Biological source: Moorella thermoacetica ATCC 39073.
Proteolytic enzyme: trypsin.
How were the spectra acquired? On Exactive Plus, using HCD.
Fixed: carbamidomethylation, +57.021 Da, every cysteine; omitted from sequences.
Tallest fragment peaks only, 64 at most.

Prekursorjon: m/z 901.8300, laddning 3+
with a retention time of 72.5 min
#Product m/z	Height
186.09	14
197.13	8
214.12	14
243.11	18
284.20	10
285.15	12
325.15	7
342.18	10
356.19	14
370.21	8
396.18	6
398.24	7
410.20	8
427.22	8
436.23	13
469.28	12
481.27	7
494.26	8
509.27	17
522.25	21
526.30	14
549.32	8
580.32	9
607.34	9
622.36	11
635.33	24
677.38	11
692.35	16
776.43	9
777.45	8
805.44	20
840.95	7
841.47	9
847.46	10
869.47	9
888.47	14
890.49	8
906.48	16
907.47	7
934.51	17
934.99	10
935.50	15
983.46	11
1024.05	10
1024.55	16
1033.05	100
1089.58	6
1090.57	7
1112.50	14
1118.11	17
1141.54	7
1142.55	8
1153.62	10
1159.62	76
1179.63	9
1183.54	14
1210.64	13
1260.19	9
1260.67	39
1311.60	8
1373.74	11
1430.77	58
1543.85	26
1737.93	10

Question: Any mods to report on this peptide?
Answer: No modification to report.

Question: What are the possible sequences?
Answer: AIVNAGIPVMGHLGLTPQSAVQLGGFR [99%]

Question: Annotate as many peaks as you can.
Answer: y(20)²⁺ = 1033.05, y(11) = 1159.62, y(14) = 1430.77, y(12) = 1260.67, y(15) = 1543.85, int. PVMGHL = 635.33, int. PVMGH = 522.25, int. NAG = 243.11, b(6)-NH3 = 509.27, y(22)²⁺ = 1118.11, y(9) = 934.51, y(20)-NH3²⁺ = 1024.55, y(18)²⁺ isotope = 935.50, int. NA = 186.09, b(6) = 526.30, int. VN = 214.12, int. NAGI = 356.19, y(4) = 436.23, y(24)²⁺ = 1210.64, int. VNA = 285.15, b(5) = 469.28, b(7)-NH3 = 622.36, y(6) = 677.38, y(13) = 1373.74, y(17) = 1737.93, y(8) = 847.46, y(20)-H2O²⁺ = 1024.05, y(18)²⁺ = 934.99, y(23)²⁺ = 1153.62, int. VNAG = 342.18, b(3) = 284.20, y(17)²⁺ = 869.47, y(7) = 776.43, y(25)²⁺ = 1260.19, y(11)²⁺ = 580.32, y(5) = 549.32, int. PV = 197.13, b(4) = 398.24, y(16)²⁺ = 840.95, y(21)²⁺ = 1089.58

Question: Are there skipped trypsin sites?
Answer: The peptide contains none.